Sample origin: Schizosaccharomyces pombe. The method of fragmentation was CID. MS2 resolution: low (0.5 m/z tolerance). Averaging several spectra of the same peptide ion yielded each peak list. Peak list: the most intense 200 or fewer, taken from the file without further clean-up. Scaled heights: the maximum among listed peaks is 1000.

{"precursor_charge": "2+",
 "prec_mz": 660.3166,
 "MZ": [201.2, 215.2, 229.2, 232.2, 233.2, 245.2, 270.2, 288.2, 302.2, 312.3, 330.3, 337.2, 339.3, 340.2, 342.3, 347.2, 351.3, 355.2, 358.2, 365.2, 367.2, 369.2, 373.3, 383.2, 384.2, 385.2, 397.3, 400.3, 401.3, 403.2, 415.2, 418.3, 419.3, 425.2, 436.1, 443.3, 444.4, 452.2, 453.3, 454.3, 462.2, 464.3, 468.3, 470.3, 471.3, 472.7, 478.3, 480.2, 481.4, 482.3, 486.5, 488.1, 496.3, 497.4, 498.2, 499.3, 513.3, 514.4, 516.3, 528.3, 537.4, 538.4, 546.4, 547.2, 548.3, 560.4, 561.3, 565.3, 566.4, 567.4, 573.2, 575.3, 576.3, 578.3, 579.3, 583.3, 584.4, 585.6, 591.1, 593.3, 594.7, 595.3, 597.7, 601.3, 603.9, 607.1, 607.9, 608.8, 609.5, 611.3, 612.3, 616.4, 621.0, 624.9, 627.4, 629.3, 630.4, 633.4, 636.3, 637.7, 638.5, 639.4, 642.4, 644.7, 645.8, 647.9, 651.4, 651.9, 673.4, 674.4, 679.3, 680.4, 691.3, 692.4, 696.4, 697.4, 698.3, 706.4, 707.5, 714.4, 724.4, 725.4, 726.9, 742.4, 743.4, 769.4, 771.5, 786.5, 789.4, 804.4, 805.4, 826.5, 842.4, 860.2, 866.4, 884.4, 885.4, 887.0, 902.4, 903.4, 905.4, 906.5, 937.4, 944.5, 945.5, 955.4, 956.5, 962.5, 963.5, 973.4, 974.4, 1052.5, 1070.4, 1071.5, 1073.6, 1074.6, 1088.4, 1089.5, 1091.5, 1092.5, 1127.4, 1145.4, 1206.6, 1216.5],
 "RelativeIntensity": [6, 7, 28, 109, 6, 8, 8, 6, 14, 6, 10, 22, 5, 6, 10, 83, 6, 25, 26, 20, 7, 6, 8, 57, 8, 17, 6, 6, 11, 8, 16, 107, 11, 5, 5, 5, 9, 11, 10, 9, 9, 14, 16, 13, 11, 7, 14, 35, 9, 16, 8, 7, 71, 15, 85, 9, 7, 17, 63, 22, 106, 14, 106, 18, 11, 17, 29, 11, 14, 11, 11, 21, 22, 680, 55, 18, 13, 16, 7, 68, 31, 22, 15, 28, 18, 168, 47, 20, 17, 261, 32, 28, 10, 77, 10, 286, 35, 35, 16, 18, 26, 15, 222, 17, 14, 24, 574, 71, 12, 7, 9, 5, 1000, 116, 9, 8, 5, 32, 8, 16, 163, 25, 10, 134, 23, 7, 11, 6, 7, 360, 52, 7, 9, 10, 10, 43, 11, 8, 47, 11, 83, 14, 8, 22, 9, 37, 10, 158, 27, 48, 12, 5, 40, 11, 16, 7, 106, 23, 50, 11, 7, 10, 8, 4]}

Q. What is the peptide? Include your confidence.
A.
* LDEGTIIC[+57.0215]ADGR - secure, 99%

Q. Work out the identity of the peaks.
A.
  229.2 b2
  232.2 y2
  347.2 y3
  358.2 b3
  418.3 y4
  419.3 y4 isotope
  498.2 b5-H2O
  499.3 b5-H2O isotope
  516.3 b5
  537.4 y10-H2O^2+
  546.4 y10^2+
  561.3 y5-NH3
  578.3 y5
  579.3 y5 isotope
  601.3 a6
  611.3 b6-H2O
  612.3 b6-H2O isotope
  629.3 b6
  630.4 b6 isotope
  651.4 precursor-H2O^2+
  691.3 y6
  692.4 y6 isotope
  724.4 b7-H2O
  725.4 b7-H2O isotope
  742.4 b7
  743.4 b7 isotope
  804.4 y7
  805.4 y7 isotope
  884.4 b8-H2O
  885.4 b8-H2O isotope
  902.4 b8
  903.4 b8 isotope
  905.4 y8
  906.5 y8 isotope
  944.5 y9-H2O
  945.5 y9-H2O isotope
  955.4 b9-H2O
  956.5 b9-H2O isotope
  962.5 y9
  963.5 y9 isotope
  973.4 b9
  974.4 b9 isotope
  1070.4 b10-H2O
  1071.5 b10-H2O isotope
  1088.4 b10
  1089.5 b10 isotope
  1091.5 y10
  1092.5 y10 isotope

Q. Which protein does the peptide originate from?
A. Plasma membrane ATPase 1 (pma1, P09627), residues 202 to 213.

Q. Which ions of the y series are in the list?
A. y2, y3, y4, y5, y6, y7, y8, y9 and y10.

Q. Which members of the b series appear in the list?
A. b2, b3, b5, b6, b7, b8, b9 and b10.